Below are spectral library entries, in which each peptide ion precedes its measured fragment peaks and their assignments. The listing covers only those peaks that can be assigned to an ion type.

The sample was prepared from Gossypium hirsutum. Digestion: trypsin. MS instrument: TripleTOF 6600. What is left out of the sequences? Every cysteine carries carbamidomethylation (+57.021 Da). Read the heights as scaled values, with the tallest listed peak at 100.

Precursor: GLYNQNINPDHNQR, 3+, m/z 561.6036
136.075 [36] [imm(Y)] 143.120 [22] [a2] 171.111 [12] [b2]
554.272 [15] [y4] 555.925 [6] [p-NH3+++] 609.785 [3] [y10-NH3++]
756.834 [27] [y12++] 766.355 [16] [y6] 880.396 [13] [y7]
993.493 [4] [y8] 1107.517 [17] [y9] 1235.596 [15] [y10]
1332.598 [9] [y11-NH3] 1349.618 [40] [y11] 1495.657 [11] [y12-NH3]
1512.683 [94] [y12] 1682.792 [100] [p]
Reliability: 0.99

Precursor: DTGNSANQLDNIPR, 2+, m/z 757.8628
272.172 [57] [y2] 385.259 [25] [y3] 614.326 [29] [y5]
727.409 [31] [y6] 855.470 [19] [y7] 969.512 [21] [y8]
1040.548 [28] [y9] 1127.586 [29] [y10] 1243.557 [23] [b12]
1280.644 [29] [y12-H2O] 1514.720 [100] [p]
Reliability: 0.99

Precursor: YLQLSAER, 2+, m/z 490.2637
136.076 [30] [imm(Y)] 175.118 [4] [y1] 249.163 [45] [a2]
277.152 [23] [b2] 375.194 [3] [y3] 405.210 [10] [b3]
462.229 [17] [y4] 518.298 [5] [b4] 575.315 [30] [y5]
605.327 [2] [b5] 703.370 [67] [y6] 816.452 [9] [y7]
979.509 [100] [p]
Reliability: 0.99